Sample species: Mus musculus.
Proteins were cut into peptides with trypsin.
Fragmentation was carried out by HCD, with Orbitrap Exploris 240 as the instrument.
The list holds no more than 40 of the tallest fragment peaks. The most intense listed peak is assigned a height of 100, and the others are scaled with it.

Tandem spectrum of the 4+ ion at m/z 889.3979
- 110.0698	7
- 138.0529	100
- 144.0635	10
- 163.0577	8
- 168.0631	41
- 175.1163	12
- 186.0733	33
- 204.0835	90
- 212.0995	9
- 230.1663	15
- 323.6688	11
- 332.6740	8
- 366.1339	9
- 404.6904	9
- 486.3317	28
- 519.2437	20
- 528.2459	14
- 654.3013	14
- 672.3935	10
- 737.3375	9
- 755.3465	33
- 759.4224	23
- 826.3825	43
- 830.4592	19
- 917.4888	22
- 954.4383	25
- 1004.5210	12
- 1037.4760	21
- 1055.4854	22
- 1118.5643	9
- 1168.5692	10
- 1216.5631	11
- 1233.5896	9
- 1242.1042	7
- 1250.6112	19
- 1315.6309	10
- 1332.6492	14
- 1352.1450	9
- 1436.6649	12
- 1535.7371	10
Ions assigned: none
Likeliest peptide: none found
Measured neutral mass: 3553.562 Da